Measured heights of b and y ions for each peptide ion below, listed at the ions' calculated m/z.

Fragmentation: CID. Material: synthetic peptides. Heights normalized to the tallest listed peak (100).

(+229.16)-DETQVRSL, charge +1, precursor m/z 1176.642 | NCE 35
345.197[1] "b1"
474.240[3] "b2"
575.287[1] "b3"
602.362[1] "y5"
703.346[28] "b4"
802.414[9] "b5"
832.452[100] "y7"
958.516[13] "b6"
1045.548[6] "b7"

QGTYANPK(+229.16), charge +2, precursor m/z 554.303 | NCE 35
186.087[1] "b2"
287.135[2] "b3"
376.276[7] "y1"
411.240[2] "y5^2"
450.198[2] "b4"
461.763[2] "y6^2"
473.328[100] "y2"
490.274[2] "y7^2"
521.235[7] "b5"
587.371[33] "y3"
635.278[10] "b6"
658.409[14] "y4"
821.472[8] "y5"
922.520[2] "y6"

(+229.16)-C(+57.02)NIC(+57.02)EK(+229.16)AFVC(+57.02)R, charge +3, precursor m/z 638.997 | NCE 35
335.150[5] "y2"
390.201[11] "b1"
434.218[5] "y3"
504.244[14] "b2"
505.294[49] "y6^2"
569.816[8] "y7^2"
581.286[14] "y4"
617.328[70] "b3"
632.333[19] "b6^2"
649.831[16] "y8^2"
652.324[11] "y5"
667.852[54] "b7^2"
706.373[14] "y9^2"
741.386[100] "b8^2"
763.394[32] "y10^2"
777.359[19] "b4"
790.920[76] "b9^2"
870.935[43] "b10^2"
906.401[16] "b5"
1009.581[3] "y6"

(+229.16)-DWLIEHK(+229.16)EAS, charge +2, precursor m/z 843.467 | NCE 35
345.197[52] "b1"
400.727[1] "y5^2"
512.277[2] "b6^2"
521.790[1] "y7^2"
531.276[18] "b2"
578.332[2] "y8^2"
644.361[30] "b3"
663.387[18] "y4"
671.372[25] "y9^2"
690.906[32] "b7^2"
755.427[59] "b8^2"
757.445[45] "b4"
790.945[100] "b9^2"
800.446[43] "y5"
886.487[29] "b5"
929.489[27] "y6"
1023.546[10] "b6"
1042.573[22] "y7"
1155.657[13] "y8"
1341.736[24] "y9"
1380.804[1] "b7"
1509.847[2] "b8"

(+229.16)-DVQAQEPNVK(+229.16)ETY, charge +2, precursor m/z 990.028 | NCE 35
345.197[16] "b1"
444.266[13] "b2"
572.324[29] "b3"
643.361[19] "b4"
668.851[3] "y9^2"
769.429[23] "y4"
771.420[37] "b5"
784.446[33] "b10^2"
848.967[30] "b11^2"
868.498[6] "y5"
899.491[23] "b12^2"
900.462[86] "b6"
982.541[3] "y6"
997.515[1] "b7"
1079.593[100] "y7"
1111.558[7] "b8"
1208.636[22] "y8"
1210.627[11] "b9"
1336.695[13] "y9"
1407.732[21] "y10"
1535.790[9] "y11"
1634.859[7] "y12"

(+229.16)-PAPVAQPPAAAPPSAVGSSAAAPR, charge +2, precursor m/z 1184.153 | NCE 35
398.260[16] "b2"
495.313[3] "b3"
535.783[4] "y12^2"
594.381[16] "b4"
665.418[26] "b5"
716.369[4] "y8"
739.392[1] "y17^2"
787.918[8] "y18^2"
793.477[77] "b6"
815.437[3] "y9"
890.530[3] "b7"
937.000[12] "y21^2"
973.506[1] "y11"
985.526[1] "y22^2"
1058.620[5] "b9"
1070.559[3] "y12"
1129.657[15] "b10"
1167.612[47] "y13"
1200.694[12] "b11"
1238.649[14] "y14"
1309.686[5] "y15"
1380.723[5] "y16"
1477.776[12] "y17"
1574.828[100] "y18"
1651.937[1] "b16"
1702.887[7] "y19"
1773.924[8] "y20"
1970.045[11] "y22"

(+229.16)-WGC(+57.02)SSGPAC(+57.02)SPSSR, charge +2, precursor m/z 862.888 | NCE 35
349.183[2] "y3"
416.250[32] "b1"
431.198[1] "y8^2"
446.236[25] "y4"
459.709[1] "y9^2"
473.271[19] "b2"
503.225[2] "y10^2"
533.268[21] "y5"
546.741[2] "y11^2"
626.756[2] "y12^2"
633.302[21] "b3"
693.298[25] "y6"
720.334[32] "b4"
764.336[11] "y7"
807.366[51] "b5"
864.387[6] "b6"
918.410[53] "y9"
961.440[1] "b7"
1005.442[44] "y10"
1032.477[48] "b8"
1092.474[47] "y11"
1192.508[46] "b9"
1252.505[27] "y12"
1279.540[56] "b10"
1309.526[100] "y13"
1463.625[5] "b12"
1550.656[16] "b13"

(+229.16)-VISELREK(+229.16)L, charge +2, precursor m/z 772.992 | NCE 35
329.239[27] "b1"
387.755[2] "y4^2"
442.323[15] "b2"
444.297[8] "y5^2"
464.295[4] "b6^2"
489.360[17] "y2"
508.819[8] "y6^2"
528.816[9] "b7^2"
529.355[14] "b3"
552.335[3] "y7^2"
608.877[23] "y8^2"
618.402[15] "y3"
658.397[36] "b4"
707.445[100] "b8^2"
774.503[1] "y4"
887.588[39] "y5"
927.582[7] "b6"
1016.630[4] "y6"
1056.625[10] "b7"
1103.662[21] "y7"
1216.746[38] "y8"